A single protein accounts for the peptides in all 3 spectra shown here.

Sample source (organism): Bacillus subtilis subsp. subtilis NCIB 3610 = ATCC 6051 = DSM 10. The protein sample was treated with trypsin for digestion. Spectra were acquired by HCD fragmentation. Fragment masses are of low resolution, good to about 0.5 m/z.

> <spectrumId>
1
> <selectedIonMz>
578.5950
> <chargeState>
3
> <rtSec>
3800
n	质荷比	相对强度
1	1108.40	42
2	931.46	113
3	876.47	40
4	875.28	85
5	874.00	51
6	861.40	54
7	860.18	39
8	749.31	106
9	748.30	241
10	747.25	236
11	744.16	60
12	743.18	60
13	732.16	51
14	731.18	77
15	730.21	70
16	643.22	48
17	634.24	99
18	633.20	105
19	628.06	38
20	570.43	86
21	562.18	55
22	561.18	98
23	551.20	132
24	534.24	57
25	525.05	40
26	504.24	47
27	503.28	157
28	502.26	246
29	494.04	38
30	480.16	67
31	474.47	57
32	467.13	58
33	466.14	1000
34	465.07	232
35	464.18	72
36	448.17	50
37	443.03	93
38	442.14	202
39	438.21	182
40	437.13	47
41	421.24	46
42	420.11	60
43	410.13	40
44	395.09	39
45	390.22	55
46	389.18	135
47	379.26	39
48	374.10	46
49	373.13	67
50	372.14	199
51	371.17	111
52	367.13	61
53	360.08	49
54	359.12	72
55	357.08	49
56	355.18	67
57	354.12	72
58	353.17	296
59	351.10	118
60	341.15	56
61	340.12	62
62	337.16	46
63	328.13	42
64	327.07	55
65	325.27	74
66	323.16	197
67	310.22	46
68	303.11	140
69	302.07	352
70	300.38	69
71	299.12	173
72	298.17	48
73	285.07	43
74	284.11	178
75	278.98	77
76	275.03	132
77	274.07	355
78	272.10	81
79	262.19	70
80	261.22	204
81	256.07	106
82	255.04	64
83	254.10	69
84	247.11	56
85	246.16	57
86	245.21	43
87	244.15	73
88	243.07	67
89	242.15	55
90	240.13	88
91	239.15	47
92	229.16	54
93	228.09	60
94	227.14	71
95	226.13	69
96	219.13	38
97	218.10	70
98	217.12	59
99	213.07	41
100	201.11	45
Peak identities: 261.22 y2 +NK; 389.18 y3 +Q; 502.26 y4 +L; 633.20 y5 +M; 747.25 y6 +N; 302.07 b2 +DW; 465.07 b3 +Y; 743.18 b5 +YD; 551.20 b8^2+ +MLN; 371.17 y3-H2O; 284.11 b2-H2O; 274.07 a2; 437.13 a3; 372.14 y3-NH3 or b5^2+
Interpretation: DWYYDMLNMLQNK, 99%

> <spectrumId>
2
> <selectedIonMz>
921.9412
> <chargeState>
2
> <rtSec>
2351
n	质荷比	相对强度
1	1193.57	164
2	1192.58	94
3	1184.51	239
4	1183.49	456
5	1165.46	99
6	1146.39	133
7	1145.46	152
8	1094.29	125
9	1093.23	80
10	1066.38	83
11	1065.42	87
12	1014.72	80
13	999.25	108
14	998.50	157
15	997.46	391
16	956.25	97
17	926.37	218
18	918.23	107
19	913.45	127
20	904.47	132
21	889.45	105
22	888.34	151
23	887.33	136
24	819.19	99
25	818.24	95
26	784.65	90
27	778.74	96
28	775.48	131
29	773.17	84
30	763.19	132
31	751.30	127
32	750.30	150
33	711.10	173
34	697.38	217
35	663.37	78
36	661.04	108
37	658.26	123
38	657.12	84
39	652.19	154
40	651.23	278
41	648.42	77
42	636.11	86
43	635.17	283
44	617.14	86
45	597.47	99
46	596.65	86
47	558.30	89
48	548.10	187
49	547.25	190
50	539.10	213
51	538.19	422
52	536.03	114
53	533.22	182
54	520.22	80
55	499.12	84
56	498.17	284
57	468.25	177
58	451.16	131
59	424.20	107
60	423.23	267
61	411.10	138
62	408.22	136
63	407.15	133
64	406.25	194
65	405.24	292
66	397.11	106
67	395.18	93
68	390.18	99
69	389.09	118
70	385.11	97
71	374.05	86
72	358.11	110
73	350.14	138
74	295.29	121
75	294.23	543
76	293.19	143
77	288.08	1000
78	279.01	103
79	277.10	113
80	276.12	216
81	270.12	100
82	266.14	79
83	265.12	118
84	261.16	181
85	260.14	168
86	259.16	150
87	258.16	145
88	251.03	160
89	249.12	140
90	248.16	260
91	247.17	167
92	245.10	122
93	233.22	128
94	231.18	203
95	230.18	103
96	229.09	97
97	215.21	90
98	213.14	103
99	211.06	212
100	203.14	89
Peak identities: 294.23 y2 +FK; 423.23 y3 +E; 538.19 y4 +D; 651.23 y5 +I; 750.30 y6 +V; 887.33 y7 +H; 276.12 b2 +KF; 407.15 b3 +M; 1192.58 b9; 520.22 y4-H2O; 997.46 y8-H2O; 258.16 b2-H2O; 259.16 b2-NH3; 389.09 b3-H2O; 248.16 a2; 424.20 y3 isotope; 652.19 y5 isotope
Interpretation: KFMEYEQHVIDEFK, 99%

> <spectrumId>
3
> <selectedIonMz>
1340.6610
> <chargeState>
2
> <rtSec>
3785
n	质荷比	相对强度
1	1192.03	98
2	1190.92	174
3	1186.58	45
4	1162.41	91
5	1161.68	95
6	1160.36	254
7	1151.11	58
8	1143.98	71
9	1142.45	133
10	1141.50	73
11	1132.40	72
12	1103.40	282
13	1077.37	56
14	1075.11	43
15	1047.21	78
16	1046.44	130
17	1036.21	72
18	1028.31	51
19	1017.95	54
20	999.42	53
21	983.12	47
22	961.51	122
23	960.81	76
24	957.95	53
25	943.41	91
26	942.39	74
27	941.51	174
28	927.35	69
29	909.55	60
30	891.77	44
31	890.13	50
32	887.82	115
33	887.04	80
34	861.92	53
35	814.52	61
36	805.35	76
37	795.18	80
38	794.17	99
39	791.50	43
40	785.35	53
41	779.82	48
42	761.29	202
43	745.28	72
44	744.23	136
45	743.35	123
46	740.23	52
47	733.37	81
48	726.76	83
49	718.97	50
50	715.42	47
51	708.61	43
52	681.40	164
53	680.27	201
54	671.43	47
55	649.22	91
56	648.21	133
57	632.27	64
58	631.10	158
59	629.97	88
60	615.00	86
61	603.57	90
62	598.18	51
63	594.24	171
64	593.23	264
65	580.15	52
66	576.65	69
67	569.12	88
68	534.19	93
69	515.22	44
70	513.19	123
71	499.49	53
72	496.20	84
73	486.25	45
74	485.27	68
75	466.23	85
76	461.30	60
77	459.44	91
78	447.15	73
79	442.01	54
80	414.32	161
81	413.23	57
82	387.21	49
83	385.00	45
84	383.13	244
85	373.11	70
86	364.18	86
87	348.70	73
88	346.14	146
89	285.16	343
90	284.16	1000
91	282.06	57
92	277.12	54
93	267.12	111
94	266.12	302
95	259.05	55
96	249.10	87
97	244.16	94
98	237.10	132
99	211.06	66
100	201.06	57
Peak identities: 284.16 y2 +HK; 383.13 y3 +V; 496.20 y4 +L; 593.23 y5 +P; 680.27 y6 +S; 794.17 y7 +N; 941.51 y8 +F; 1141.50 y10 +SI; 887.04 y15^2+; 277.12 b2 +EF; 364.18 b3 +S; 534.19 b5 +LG; 648.21 b6 +N; 761.29 b7 +I; 1160.36 b10 +FHD; 266.12 y2-H2O; 259.05 b2-H2O; 346.14 b3-H2O; 631.10 b6-NH3; 743.35 b7-H2O; 744.23 b7-NH3; 1028.31 b9-NH3; 1142.45 b10-H2O; 249.10 a2; 733.37 a7; 1132.40 a10; 632.27 b6-NH3 isotope; 745.28 b7-NH3 isotope; 942.39 y8 isotope
Interpretation: EFSLGNIFHDSYESIFNSPLVHK, 99%

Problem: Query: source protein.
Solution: Antilisterial bacteriocin subtilosin biosynthesis protein AlbA (albA, P71011).

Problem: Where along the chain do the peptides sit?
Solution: DWYYDMLNMLQNK (81-93), KFMEYEQHVIDEFK (315-328), EFSLGNIFHDSYESIFNSPLVHK (368-390).

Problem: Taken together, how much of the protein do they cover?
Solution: Coverage = 50/448 residues = 11%.